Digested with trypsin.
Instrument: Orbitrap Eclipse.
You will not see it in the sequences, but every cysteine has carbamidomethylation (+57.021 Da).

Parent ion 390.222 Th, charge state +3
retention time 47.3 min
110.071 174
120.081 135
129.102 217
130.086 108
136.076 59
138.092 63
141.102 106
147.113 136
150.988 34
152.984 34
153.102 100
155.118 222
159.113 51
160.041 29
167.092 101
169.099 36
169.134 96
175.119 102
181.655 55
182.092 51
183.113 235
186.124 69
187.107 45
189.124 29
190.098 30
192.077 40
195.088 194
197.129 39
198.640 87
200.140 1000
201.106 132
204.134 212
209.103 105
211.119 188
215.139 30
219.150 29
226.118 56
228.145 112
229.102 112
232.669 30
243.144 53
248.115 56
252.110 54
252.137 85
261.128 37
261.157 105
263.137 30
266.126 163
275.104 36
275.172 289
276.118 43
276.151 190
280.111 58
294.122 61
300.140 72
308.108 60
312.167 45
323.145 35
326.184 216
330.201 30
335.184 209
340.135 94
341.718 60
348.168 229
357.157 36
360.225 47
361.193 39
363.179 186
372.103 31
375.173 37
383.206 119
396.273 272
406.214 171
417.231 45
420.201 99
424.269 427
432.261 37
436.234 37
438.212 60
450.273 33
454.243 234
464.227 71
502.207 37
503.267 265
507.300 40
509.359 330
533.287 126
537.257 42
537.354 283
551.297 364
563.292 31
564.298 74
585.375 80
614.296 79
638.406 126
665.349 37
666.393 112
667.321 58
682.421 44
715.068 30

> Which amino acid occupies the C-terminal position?
Lysine, i.e. K.

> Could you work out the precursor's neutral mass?
In daltons, 1167.644, from (m/z − 1.00728) × 3.

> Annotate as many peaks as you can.
147.113 (y1), 204.134 (y2), 275.172 (y3), 138.092 (y3 2+), 406.214 (y4), 503.267 (y5), 252.137 (y5 2+), 228.145 (b2), 424.269 (b4), 537.354 (b5), 666.393 (b6), 129.102 (y1-H2O), 130.086 (y1-NH3), 186.124 (y2-H2O), 187.107 (y2-NH3), 614.296 (y6-H2O), 211.119 (b2-NH3), 396.273 (a4), 509.359 (a5), 300.140 (internal PMA)

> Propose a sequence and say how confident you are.
ARPVLEPMAGK 0.99